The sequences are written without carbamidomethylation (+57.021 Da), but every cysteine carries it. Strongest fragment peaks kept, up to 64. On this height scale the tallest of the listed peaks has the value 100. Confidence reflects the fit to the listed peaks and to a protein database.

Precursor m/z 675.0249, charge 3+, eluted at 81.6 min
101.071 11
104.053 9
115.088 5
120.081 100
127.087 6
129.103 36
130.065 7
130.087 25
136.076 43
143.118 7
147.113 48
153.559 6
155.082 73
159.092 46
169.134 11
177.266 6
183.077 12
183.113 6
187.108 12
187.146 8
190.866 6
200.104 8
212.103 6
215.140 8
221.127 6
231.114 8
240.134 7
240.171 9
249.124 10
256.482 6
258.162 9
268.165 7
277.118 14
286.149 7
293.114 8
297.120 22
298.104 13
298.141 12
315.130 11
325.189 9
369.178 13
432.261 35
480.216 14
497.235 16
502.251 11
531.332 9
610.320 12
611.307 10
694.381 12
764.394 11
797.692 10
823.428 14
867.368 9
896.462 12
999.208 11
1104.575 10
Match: QADVTLPGLGTFEYVWVK
How sure: 90%
Not ruled out: none in contention
Mods: none | Theoretical neutral mass: 2022.0462 Da | Error: +3.3 ppm | Bonds covered: 7 of 17 | Source protein: DUF1565 domain-containing protein (HMPREF9195_00873, A0AA87NR68) | Position in protein: 319-336 | Observed mass: 2022.053 Da | Order not fixed by the main ion series: Q1-A2, V4-F12, W16-V17
Marked peaks:
a1	101.07
imm. F	120.08
int(PG-CO)	127.09
y1-H2O	129.10
y1-NH3	130.09
imm. Y	136.08
y1	147.11
int(PG)	155.08
imm. W	159.09
b2-NH3	183.08
int(TL-CO)	187.15
b2	200.10
int(TL)	215.14
int(TF-CO)	221.13
int(TF-H2O)	231.11
int(TF)	249.12
int(LPG)	268.17
int(FE)	277.12
int(EY)	293.11
b3-H2O	297.12
b3-NH3	298.10
b3	315.13
int(PGLG)	325.19
y3	432.26
b5-H2O	497.24
y4	531.33
b6-H2O	610.32
b6-NH3	611.31
y5	694.38
b8-H2O	764.39
y6	823.43

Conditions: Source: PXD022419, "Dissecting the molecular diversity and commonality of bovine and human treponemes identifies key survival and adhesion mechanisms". Sample details: material: cell pellet. The protease here was trypsin. The instrument in this experiment was Q Exactive.